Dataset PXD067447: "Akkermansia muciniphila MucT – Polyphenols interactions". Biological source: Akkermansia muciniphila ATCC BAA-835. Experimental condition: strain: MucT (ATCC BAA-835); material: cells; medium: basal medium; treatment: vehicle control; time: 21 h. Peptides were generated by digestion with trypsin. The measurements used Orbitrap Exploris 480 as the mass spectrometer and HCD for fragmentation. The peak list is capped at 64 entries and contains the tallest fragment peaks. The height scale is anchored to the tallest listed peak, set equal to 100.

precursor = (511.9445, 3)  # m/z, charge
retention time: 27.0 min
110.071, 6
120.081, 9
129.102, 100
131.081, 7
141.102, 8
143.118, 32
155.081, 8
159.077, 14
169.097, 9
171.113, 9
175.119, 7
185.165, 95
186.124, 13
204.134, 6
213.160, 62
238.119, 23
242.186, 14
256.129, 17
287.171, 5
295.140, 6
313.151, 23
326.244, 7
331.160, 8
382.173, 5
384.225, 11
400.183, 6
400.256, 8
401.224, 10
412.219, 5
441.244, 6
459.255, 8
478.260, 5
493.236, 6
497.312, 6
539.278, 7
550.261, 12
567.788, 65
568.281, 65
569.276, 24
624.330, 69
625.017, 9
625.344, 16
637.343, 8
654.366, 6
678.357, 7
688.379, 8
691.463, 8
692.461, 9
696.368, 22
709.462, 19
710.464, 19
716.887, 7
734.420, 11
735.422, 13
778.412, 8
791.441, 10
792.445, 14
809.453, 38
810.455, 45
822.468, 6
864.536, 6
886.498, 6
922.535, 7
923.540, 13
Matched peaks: 175.119 = y1 +R, 654.366 = y5, 401.224 = y6++ +F, 539.278 = y8++ +FE, 567.788 = y9++ +G, 624.330 = y10++ +I, 688.379 = y11++ +K, 459.255 = y11+++, 716.887 = y12++ +G, 478.260 = y12+++, 159.077 = b2 +TG, 287.171 = b3 +K, 400.256 = b4 +I, 637.343 = y5-NH3, 131.081 = a2, 120.081 = imm(F)
Top candidate: TGKIGFEFPPRER [almost certain, 99%]
Modified residues: none
Monoisotopic mass: 1532.8100 Da
Explained intensity: 22%
Bonds covered: 8 of 12
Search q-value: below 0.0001
Organism: Akkermansia muciniphila
Order not shown by the fragments: F6-E7, P9-E12